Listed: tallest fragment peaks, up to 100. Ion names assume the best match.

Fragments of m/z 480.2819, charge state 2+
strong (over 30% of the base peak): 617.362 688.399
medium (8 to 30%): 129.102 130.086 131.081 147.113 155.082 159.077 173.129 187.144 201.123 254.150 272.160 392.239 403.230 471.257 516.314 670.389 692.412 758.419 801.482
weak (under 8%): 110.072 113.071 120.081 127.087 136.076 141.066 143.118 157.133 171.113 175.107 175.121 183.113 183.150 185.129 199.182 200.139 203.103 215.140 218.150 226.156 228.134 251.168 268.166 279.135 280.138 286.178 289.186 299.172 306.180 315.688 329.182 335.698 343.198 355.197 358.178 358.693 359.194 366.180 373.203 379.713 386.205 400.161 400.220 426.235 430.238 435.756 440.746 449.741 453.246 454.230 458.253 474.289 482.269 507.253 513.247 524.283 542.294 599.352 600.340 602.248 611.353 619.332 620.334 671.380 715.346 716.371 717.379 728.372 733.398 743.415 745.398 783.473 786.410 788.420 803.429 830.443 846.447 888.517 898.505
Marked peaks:
129.102  y1-H2O
130.086  y1-NH3
131.081  a2
141.066  b2-H2O
147.113  y1
157.133  internal LA-CO
159.077  b2
185.129  internal LA
187.144  internal TL-CO
200.139  y2-H2O
201.123  y2-NH3
215.140  internal TL
218.150  y2
228.134  internal LN
254.150  b3-H2O
268.166  internal LAT-H2O
272.160  b3
286.178  internal LAT
289.186  y3
299.172  internal LNA
329.182  internal TLN
335.698  y7-H2O++
343.198  b4
386.205  y4-NH3
392.239  y8-H2O++
400.220  internal ATLN
403.230  y4
426.235  b5-H2O
435.756  y9-H2O++
516.314  y5
599.352  y6-H2O
600.340  y6-NH3
617.362  y6
670.389  y7-H2O
688.399  y7
783.473  y8-H2O
801.482  y8
888.517  y9
Best match: ASLATLNAAK (firm)
PTMs: none
Precursor error: +4.7 ppm
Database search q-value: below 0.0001
From protein: ATPase associated with various cellular activities AAA_3 (Celly_0211, F0RGM1)
Location: 263-272
Organism: Cellulophaga lytica
Observed mass: 958.549 Da
Further peaks fit a co-eluting peptide: TTFHDIVK/2 at m/z 480.76, with b2 203.103, y4 474.289, y5 611.353, b6 715.346, y6 758.419

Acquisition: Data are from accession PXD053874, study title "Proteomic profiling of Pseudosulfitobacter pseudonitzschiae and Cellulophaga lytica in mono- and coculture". The study covers Cellulophaga lytica and Pseudosulfitobacter pseudonitzschiae. Conditions of this sample: material: cells from agar colonies; medium: RMAR agar (1.2% agar). The peptides result from digestion with trypsin. Fragmentation: HCD; instrument: Orbitrap Exploris 480.